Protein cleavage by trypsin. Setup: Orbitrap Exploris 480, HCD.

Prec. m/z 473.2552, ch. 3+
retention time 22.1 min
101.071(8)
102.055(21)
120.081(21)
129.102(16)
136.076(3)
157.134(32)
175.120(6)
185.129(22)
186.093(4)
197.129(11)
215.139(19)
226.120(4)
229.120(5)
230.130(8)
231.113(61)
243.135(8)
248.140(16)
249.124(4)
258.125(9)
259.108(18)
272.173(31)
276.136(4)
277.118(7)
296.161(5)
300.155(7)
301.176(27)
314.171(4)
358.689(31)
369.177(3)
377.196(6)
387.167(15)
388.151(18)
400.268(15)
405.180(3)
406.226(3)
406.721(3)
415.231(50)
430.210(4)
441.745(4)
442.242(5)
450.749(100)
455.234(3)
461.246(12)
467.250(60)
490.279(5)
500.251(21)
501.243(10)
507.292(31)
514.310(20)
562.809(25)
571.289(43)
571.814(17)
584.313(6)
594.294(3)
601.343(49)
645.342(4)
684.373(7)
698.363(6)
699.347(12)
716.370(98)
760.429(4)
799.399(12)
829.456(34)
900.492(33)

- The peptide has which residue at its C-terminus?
  It is arginine (R).

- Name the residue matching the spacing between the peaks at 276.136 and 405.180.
  Spacing 129.044 -> glutamate (E), residue mass 129.043.

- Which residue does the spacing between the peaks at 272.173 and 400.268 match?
  The match is lysine (K): gap 128.095, residue mass 128.095.

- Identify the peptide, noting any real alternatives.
  * QFEIALDSNKPR (confidence 0.99)

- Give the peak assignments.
  a1+ at 101.071, immonium E at 102.055, immonium F at 120.081, int. IA-CO at 157.134, y1+ at 175.120, int. IA at 185.129, int. EI-CO at 215.139, int. LD at 229.120, int. EI at 243.135, a2+ at 248.140, int. FE-CO at 249.124, b2-H2O+ at 258.125, b2-NH3+ at 259.108, y2+ at 272.173, b2+ at 276.136, int. FE at 277.118, int. EIA-H2O at 296.161, int. ALD at 300.155, y5++ at 301.176, int. EIA at 314.171, y6++ at 358.689, b3-H2O+ at 387.167, b3-NH3+ at 388.151, y3+ at 400.268, b3+ at 405.180, y7-H2O++ at 406.226, y7-NH3++ at 406.721, y7++ at 415.231, y8-H2O++ at 441.745, y8++ at 450.749, precursor-H2O+++ at 467.250, b4-H2O+ at 500.251, y9++ at 507.292, y4+ at 514.310, y10-H2O++ at 562.809, b5-H2O+ at 571.289, y10++ at 571.814, y5-NH3+ at 584.313, y5+ at 601.343, y11++ at 645.342, b6-H2O+ at 684.373, y6-H2O+ at 698.363, y6-NH3+ at 699.347, y6+ at 716.370, b7-H2O+ at 799.399, y7+ at 829.456, y8+ at 900.492

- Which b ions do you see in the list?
  b2 and b3.